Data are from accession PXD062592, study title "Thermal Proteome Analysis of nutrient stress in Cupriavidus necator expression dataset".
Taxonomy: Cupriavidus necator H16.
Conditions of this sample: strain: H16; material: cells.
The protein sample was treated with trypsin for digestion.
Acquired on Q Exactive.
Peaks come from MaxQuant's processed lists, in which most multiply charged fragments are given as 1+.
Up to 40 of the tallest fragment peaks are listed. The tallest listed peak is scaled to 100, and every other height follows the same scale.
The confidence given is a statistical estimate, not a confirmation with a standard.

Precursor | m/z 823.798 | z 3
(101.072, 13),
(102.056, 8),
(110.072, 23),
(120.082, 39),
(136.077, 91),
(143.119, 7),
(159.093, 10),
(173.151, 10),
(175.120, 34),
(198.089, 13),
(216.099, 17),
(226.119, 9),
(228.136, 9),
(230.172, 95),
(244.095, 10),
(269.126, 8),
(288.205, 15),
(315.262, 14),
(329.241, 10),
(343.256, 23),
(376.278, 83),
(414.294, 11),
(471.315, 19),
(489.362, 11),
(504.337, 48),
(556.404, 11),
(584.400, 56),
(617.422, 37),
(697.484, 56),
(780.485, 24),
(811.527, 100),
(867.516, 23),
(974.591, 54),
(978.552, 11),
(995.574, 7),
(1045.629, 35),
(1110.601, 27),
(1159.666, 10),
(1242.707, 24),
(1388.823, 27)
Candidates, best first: {"[TMT6plex]-LAGLLNYANTVDQSYLQK[TMT6plex]": "99%"}
Calculated monoisotopic mass: 2468.3681 Da
Share of listed intensity explained: 81%
Cleavages seen: 16 of 17
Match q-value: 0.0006
Identified fragments:
imm(Q) 101.072
imm(Y) 136.077
internal NT-H2O 198.089
internal NT 216.099
internal LN 228.136
intact tag 230.172
internal DQ 244.095
a1 315.262
b1 343.256
y1 376.278
b2 414.294
b3 471.315
y2 504.337
a4 556.404
b4 584.400
y3 617.422
b5 697.484
y4 780.485
b6 811.527
y5 867.516
b7 974.591
y6-NH3 978.552
y6 995.574
b8 1045.629
y7 1110.601
b9 1159.666
b10-H2O 1242.707